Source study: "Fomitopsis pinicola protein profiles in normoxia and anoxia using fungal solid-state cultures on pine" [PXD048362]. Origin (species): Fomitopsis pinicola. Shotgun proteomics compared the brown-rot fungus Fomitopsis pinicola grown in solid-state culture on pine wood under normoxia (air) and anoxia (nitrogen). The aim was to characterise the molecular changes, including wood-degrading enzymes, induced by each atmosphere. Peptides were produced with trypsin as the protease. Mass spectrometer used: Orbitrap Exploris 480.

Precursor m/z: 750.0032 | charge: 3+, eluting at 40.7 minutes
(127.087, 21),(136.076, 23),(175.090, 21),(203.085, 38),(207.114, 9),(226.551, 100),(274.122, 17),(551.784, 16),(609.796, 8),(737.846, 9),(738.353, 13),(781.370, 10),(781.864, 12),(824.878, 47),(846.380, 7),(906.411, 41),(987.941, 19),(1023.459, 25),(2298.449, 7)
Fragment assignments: 824.878 is y15^2; 906.411 is y16^2; 203.085 is b2; 1023.459 is y18^2; 136.076 is immonium Y; 175.090 is a2; 987.941 is y17^2; 274.122 is b3; 551.784 is y9^2; 738.353 is y13^2 iso1; 781.864 is y14^2 iso1; 781.370 is y14^2; 737.846 is y13^2
ID: AMAYYSSAADDEITNRENAR
Certainty: fairly high, 90%
Runners-up: none in contention
Calculated monoisotopic mass: 2246.9862 Da; Bonds covered: 7 of 19; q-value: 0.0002; Order taken from the database: A1-M2, A8-D11, E12-R20